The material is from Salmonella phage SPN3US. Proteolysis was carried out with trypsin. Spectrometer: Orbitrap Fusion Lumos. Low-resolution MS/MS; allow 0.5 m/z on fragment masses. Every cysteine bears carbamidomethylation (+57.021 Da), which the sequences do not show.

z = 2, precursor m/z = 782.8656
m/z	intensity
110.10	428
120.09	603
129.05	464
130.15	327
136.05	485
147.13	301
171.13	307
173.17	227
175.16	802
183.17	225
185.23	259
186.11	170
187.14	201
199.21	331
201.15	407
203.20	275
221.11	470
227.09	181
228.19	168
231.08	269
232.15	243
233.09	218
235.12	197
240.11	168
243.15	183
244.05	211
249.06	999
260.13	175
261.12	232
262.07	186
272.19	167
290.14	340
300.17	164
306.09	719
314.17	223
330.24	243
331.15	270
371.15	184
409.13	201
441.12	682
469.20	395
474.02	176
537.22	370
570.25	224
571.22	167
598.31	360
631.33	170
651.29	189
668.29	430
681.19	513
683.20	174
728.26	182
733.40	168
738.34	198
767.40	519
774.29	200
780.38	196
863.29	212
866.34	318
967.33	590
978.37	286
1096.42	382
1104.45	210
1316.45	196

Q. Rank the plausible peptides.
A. (pyro)-QHGYETVVMGASFR
Certainty: 99%

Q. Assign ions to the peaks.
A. 110.10 H immonium; 120.09 F immonium; 136.05 Y immonium; 175.16 y1; 221.11 a2; 231.08 b2-H2O; 249.06 b2; 306.09 b3; 409.13 y3; 441.12 a4; 469.20 b4; 537.22 y5; 570.25 a5; 598.31 b5; 651.29 y6-NH3; 668.29 y6; 681.19 b6-H2O; 767.40 y7; 780.38 b7-H2O; 866.34 y8; 967.33 y9; 1096.42 y10

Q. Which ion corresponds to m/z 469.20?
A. The peak at m/z 469.20 is the ion b4, which here means the first 4 residues (QHGY), charge 1+.

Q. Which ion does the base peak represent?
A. Identity of m/z 249.06: b2 - the first 2 residues (QH), charge 1+.

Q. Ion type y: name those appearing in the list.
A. y1, y3, y5, y6, y7, y8, y9 and y10.